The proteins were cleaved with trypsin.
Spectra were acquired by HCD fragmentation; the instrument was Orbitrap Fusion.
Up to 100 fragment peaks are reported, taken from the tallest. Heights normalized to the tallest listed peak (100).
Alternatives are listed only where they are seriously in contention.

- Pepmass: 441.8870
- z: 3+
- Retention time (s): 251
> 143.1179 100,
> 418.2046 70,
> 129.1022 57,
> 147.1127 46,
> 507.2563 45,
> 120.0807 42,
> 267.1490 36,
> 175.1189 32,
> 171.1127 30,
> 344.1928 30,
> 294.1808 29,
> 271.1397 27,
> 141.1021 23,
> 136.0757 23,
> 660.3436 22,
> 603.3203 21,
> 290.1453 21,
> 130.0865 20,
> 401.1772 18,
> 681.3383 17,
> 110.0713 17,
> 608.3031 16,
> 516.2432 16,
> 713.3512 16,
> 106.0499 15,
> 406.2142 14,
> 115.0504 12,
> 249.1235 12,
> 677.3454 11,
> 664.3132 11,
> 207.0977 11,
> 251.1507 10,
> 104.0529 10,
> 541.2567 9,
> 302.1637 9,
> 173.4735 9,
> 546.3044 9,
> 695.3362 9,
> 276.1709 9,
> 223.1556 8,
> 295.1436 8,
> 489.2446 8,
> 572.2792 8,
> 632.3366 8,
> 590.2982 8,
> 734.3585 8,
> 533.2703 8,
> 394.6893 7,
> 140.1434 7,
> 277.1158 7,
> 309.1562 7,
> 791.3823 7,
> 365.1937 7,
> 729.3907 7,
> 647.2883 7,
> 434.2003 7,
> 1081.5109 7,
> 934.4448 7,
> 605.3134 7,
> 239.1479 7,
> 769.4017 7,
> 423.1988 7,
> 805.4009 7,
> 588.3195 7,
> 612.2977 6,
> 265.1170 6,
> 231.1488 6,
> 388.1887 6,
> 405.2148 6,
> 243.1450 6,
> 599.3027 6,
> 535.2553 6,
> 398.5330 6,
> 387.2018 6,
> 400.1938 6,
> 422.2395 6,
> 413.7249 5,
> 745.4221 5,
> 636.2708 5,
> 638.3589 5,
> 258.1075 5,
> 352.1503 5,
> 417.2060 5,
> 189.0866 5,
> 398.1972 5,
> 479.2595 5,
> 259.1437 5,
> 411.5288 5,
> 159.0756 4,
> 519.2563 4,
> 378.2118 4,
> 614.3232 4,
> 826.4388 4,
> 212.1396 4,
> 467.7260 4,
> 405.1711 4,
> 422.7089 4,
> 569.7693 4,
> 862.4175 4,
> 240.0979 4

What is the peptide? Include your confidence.
KFEQMK(gg)QDR
ID confidence: 99%

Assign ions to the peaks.
175.1189 [y1] | 290.1453 [y2] | 418.2046 [y3] | 660.3436 [y4] | 791.3823 [y5] | 276.1709 [b2] | 405.2148 [b3] | 533.2703 [b4] | 664.3132 [b5] | 400.1938 [y3-H2O] | 401.1772 [y3-NH3] | 259.1437 [b2-NH3] | 387.2018 [b3-H2O] | 388.1887 [b3-NH3] | 516.2432 [b4-NH3] | 647.2883 [b5-NH3] | 104.0529 [imm. M] | 120.0807 [imm. F]

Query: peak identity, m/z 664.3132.
m/z 664.3132 corresponds to b5, i.e. the first 5 residues (KFEQM), charge 1+.